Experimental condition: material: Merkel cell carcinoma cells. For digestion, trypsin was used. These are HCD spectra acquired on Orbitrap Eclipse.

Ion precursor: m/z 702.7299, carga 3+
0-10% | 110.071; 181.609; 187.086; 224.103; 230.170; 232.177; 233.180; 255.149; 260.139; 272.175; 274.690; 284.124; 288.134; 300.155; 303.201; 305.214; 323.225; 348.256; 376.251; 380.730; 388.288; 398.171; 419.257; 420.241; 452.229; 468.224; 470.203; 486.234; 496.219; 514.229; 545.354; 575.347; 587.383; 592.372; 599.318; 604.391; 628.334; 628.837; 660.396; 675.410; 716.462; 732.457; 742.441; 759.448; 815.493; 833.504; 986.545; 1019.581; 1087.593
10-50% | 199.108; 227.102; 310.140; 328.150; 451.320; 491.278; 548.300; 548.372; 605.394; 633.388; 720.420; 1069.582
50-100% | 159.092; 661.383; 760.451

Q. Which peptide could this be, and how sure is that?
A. {"(+304.21)-ADGIVPETWIDGPK(+304.21)": 0.99}

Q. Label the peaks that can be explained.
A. [(159.092, "imm W"), (199.108, "int(PE-CO)"), (227.102, "int(PE)"), (260.139, "int(TW-CO)"), (274.690, "y2 2+"), (288.134, "int(TW)"), (303.201, "y3 2+"), (305.214, "intact tag"), (310.140, "int(PET-H2O)"), (328.150, "int(PET)"), (348.256, "a1"), (376.251, "b1"), (451.320, "y1"), (491.278, "b2"), (514.229, "int(PETW)"), (548.300, "b3"), (548.372, "y2"), (587.383, "y3-H2O"), (605.394, "y3"), (633.388, "a4"), (661.383, "b4"), (720.420, "y4"), (732.457, "a5"), (742.441, "b5-H2O"), (760.451, "b5"), (815.493, "y5-H2O"), (833.504, "y5"), (986.545, "b7"), (1019.581, "y6"), (1069.582, "b8-H2O"), (1087.593, "b8")]

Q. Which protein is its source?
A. Large ribosomal subunit protein uL24m (MRPL24, Q96A35), residues 162 to 175.

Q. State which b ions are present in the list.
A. b1, b2, b3, b4, b5, b7 and b8.

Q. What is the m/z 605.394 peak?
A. m/z 605.394 represents y3, namely the last 3 residues (GPK), charge 1+.

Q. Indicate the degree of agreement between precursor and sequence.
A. Expected m/z 702.7291; deviation +1.2 ppm.